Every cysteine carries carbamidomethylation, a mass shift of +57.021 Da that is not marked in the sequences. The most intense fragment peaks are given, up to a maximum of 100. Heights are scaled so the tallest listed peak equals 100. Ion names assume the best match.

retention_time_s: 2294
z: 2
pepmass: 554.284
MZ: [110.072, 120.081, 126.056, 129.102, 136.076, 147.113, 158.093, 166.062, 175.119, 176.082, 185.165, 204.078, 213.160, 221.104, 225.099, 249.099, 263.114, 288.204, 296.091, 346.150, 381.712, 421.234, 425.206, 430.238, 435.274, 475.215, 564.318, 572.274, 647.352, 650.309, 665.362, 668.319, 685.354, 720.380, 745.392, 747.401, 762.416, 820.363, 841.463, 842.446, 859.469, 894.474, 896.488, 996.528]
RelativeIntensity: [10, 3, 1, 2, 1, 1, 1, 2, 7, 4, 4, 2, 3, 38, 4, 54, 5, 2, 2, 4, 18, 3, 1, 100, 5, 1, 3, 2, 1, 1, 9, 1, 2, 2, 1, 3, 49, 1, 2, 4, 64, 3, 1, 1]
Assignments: 175.119: y1, 288.204: y2, 435.274: y3, 564.318: y4, 665.362: y5, 762.416: y6, 381.712: y6^2+, 859.469: y7, 430.238: y7^2+, 996.528: y8, 249.099: b2, 346.150: b3, 820.363: b7, 158.093: y1-NH3, 647.352: y5-H2O, 745.392: y6-NH3, 841.463: y7-H2O, 842.446: y7-NH3, 421.234: y7-H2O^2+, 221.104: a2, 425.206: PPTE internal, 572.274: PPTEF internal, 685.354: PPTEFI internal, 110.072: immonium H, 120.081: immonium F
Assignment: (-17.03)-QHPPTEFIR
Confidence in the match: 99%
Theoretical neutral mass: 1106.5509 Da | Explained intensity: 90% | Protein: Clusterin (CLU, P10909) | Position in protein: 268-276 | Neutral mass: 1106.553 Da

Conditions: Species of origin: Homo sapiens. Fragmented using HCD.